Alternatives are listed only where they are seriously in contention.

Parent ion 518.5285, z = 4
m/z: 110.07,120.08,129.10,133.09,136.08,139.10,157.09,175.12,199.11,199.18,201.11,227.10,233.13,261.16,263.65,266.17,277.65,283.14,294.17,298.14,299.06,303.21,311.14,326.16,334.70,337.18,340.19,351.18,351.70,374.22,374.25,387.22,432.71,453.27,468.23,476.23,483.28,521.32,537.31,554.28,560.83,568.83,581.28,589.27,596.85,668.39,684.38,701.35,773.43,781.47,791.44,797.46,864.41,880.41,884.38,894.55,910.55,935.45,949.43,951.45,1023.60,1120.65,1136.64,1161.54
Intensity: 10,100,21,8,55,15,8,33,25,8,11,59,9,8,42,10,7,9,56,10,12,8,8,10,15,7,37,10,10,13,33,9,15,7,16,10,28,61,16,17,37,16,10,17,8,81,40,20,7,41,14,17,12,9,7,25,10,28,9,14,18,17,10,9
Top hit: RHPYFYAP[Oxidation]ELLFFAKR (favoured, 70%)
Neutral mass: 2070.085 Da
Ions assigned: 175.12 -> y1, 303.21 -> y2, 374.25 -> y3, 521.32 -> y4, 261.16 -> y4++, 668.39 -> y5, 334.70 -> y5++, 781.47 -> y6, 894.55 -> y7, 1023.60 -> y8, 1136.64 -> y9, 568.83 -> y9++, 294.17 -> b2, 554.28 -> b4, 277.65 -> b4++, 701.35 -> b5, 351.18 -> b5++, 864.41 -> b6, 432.71 -> b6++, 935.45 -> b7, 468.23 -> b7++, 589.27 -> b9++, 266.17 -> a2, 283.14 -> internal YF-CO, 311.14 -> internal YF, 110.07 -> immonium H, 120.08 -> immonium F, 136.08 -> immonium Y

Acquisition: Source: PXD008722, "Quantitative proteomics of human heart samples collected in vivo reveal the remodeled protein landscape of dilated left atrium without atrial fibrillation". Sample: Homo sapiens. Experimental condition: material: right atrium biopsy; clinical group: mitral valve regurgitation; fraction: 7. enzyme=trypsin. For these measurements the instrument was Q Exactive and fragmentation was done by HCD.